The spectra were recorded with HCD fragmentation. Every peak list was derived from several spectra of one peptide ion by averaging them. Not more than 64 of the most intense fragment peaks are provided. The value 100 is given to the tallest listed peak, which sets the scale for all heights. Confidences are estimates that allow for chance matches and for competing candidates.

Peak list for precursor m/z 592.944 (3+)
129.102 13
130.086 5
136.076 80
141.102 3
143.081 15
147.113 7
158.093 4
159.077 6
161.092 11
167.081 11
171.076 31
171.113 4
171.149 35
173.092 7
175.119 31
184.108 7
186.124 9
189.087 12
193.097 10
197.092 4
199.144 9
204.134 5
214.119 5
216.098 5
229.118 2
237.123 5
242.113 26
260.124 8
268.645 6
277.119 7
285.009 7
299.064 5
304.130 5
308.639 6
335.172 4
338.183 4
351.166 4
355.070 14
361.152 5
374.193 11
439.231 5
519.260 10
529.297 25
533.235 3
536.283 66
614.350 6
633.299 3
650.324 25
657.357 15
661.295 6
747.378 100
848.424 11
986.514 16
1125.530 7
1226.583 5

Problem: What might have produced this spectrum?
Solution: STAAGYTGGYTPNPTYR
Conf.: high, 99%

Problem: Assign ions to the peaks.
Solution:
ion	m/z
y1	175.119
y2	338.183
y3	439.231
y4	536.283
y4++	268.645
y5	650.324
y6	747.378
y6++	374.193
y7	848.424
y10	1125.530
y11	1226.583
b2	189.087
b3	260.124
y1-NH3	158.093
y4-NH3	519.260
y5-NH3	633.299
b2-H2O	171.076
b3-H2O	242.113
b6-H2O	533.235
a2	161.092
int. AA	143.081
int. TG	159.077
int. TA	173.092
int. TGG	216.098
imm Y	136.076